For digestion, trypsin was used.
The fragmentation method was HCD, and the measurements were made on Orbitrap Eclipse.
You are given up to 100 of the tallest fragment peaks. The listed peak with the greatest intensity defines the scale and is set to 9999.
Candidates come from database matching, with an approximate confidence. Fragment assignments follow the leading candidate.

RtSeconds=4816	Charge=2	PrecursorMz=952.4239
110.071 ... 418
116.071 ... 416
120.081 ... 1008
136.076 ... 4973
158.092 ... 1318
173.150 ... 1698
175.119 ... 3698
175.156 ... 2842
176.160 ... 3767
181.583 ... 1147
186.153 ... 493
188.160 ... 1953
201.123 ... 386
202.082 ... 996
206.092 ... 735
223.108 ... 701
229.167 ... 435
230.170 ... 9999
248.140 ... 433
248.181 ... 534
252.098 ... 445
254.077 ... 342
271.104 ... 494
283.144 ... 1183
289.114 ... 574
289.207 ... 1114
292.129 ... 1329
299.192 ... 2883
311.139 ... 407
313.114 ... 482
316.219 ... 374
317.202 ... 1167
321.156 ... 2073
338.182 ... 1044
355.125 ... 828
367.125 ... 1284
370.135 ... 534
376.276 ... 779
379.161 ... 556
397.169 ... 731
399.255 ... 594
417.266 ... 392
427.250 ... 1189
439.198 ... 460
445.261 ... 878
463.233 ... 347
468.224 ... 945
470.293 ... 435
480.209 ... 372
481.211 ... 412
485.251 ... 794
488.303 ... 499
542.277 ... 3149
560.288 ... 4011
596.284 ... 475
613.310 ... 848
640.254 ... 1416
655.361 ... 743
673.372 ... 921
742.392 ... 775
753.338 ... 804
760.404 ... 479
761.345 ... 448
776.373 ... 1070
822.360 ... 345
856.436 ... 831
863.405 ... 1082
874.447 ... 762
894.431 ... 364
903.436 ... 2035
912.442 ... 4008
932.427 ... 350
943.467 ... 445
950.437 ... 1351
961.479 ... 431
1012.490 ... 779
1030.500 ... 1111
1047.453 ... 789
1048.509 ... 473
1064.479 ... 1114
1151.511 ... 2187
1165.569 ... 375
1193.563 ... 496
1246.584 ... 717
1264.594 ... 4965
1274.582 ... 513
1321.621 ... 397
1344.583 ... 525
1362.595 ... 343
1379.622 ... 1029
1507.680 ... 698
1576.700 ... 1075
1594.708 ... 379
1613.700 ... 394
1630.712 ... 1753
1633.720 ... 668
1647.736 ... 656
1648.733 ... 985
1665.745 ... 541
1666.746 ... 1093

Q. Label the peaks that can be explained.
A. F immonium = 120.081, Y immonium = 136.076, y1-NH3 = 158.092, y1 = 175.119, int(LS) = 201.123, int(SN) = 202.082, tag ion = 230.170, int(SNS-H2O) = 271.104, int(FY-CO) = 283.144, int(SNS) = 289.114, int(YQ) = 292.129, int(FY) = 311.139, y2-NH3 = 321.156, y2 = 338.182, int(SYQ) = 379.161, b1 = 397.169, b2-H3PO4 = 427.250, int(YQF) = 439.198, y3-NH3 = 468.224, y3 = 485.251, b3-H3PO4 = 542.277, y4-NH3 = 596.284, y4 = 613.310, b3 = 640.254, b4-H3PO4 = 655.361, b5-H3PO4 = 742.392, b4 = 753.338, y5 = 776.373, b5-H2O = 822.360, b6-H3PO4 = 856.436, y6 = 863.405, parent-H3PO4²⁺ = 903.436, y7-H2O = 932.427, b7-H3PO4 = 943.467, y7 = 950.437, b8-H3PO4 = 1030.500, y8-NH3 = 1047.453, y8 = 1064.479, y9 = 1151.511, b9-H3PO4 = 1193.563, y10-H2O = 1246.584, y10 = 1264.594, b10-H3PO4 = 1321.621, y11-NH3 = 1362.595, y11 = 1379.622, y12 = 1507.680

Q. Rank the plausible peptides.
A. {"[TMT6plex]-S[Phospho]QDLSNSSYQFYR": "99%"}

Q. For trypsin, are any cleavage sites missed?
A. Missed cleavages: none.

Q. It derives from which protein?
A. SNARE protein, putative (PF3D7_1324700, C0H5D3), residues 197 to 209.

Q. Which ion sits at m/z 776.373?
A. m/z 776.373 is identified as y5, representing the last 5 residues (YQFYR), charge 1+.